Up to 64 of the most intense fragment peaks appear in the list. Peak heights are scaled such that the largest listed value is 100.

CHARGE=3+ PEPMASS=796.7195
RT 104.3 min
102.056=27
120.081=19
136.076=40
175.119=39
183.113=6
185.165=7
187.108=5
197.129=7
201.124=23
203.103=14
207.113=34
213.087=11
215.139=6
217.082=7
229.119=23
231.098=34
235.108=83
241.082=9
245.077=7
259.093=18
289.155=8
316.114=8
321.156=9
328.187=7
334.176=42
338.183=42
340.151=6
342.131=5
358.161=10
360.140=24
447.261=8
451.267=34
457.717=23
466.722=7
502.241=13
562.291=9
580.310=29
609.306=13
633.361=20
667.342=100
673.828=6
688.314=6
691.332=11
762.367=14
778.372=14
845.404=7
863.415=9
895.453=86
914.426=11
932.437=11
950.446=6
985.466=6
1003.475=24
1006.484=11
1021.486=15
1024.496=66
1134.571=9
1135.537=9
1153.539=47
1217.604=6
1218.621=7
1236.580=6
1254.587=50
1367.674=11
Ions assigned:
E immonium	102.056
Y immonium	136.076
y_1	175.119
internal LT-H2O	197.129
internal LD-CO	201.124
internal TE-CO	203.103
a_2	207.113
internal TE-H2O	213.087
internal LT	215.139
internal ES	217.082
internal LD	229.119
internal TE	231.098
b_2	235.108
internal EE-H2O	241.082
internal DE	245.077
internal EE	259.093
internal DEA	316.114
y_2-NH3	321.156
internal VLD	328.187
b_3	334.176
y_2	338.183
internal LDE-H2O	340.151
internal TEE-H2O	342.131
internal LDE	358.161
internal TEE	360.140
b_4	447.261
y_3	451.267
b_5	562.291
y_4	580.310
y_5	667.342
b_6	691.332
b_7	762.367
y_6-H2O	778.372
b_8-H2O	845.404
b_8	863.415
y_7	895.453
b_9-H2O	932.437
b_9	950.446
b_10-H2O	1003.475
y_8-H2O	1006.484
b_10	1021.486
y_8	1024.496
b_11	1134.571
y_9-H2O	1135.537
y_9	1153.539
b_12-H2O	1217.604
y_10-H2O	1236.580
y_10	1254.587
y_11	1367.674
Putative peptide: YAVLDEATSALTEEVESELYR
Probability correct: 0.99
Molecular formula: C104H162N24O40; Calculated mass: 2387.1380 Da; Explained intensity: 88%; Bonds covered: 18 of 20; From protein: Lysosomal cobalamin transporter ABCD4 (ABCD4, O14678); Neutral mass: 2387.137 Da; Residues the ladder does not order: Y1-A2, V15-E16

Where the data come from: Sample species: Homo sapiens. Sample conditions: material: kidney tissue; method: LC-MS/MS, Q Exactive HF. The protease here was trypsin. The fragments were produced by HCD.